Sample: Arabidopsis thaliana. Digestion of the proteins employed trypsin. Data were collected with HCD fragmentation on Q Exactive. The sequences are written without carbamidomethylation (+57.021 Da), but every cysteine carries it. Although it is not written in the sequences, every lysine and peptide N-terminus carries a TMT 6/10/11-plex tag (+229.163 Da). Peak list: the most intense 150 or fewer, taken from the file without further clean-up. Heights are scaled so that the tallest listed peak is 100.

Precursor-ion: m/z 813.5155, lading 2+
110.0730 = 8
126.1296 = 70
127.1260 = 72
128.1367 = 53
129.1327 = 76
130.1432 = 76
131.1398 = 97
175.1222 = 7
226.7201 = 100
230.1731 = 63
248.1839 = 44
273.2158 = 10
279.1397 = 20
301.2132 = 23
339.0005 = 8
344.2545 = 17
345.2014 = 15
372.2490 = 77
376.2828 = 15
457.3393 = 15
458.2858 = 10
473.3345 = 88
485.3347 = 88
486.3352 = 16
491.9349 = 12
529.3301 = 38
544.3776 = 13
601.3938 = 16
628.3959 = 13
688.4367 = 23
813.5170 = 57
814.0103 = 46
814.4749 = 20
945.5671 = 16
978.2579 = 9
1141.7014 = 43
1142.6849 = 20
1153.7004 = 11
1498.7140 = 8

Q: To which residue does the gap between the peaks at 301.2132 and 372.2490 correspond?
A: The spacing of 71.0358 matches alanine (A), whose residue mass is 71.0371.

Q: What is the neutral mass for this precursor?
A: The m/z less the proton mass (1.00728), all multiplied by 2, is 1625.016 Da.

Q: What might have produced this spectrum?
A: AALPVGTVSGAPK [99%]

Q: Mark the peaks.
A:
* 376.2828 = y(1)
* 473.3345 = y(2)
* 544.3776 = y(3)
* 601.3938 = y(4)
* 688.4367 = y(5)
* 945.5671 = y(8)
* 1141.7014 = y(10)
* 301.2132 = b(1)
* 372.2490 = b(2)
* 485.3347 = b(3)
* 1153.7004 = b(11)
* 273.2158 = a(1)
* 344.2545 = a(2)
* 457.3393 = a(3)
* 813.5170 = precursor 2+
* 230.1731 = tag ion
* 126.1296 = reporter ion
* 127.1260 = reporter ion
* 128.1367 = reporter ion
* 129.1327 = reporter ion
* 130.1432 = reporter ion
* 131.1398 = reporter ion
* 486.3352 = b(3) M+1
* 814.0103 = precursor 2+ M+1

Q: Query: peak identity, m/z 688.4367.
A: m/z 688.4367 is assigned as y(5), that is, the last 5 residues (SGAPK), charge 1+.

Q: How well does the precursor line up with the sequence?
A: Taking 813.5032 as the calculated m/z, the error equals +15.2 ppm.

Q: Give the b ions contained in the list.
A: b1, b2, b3 and b11.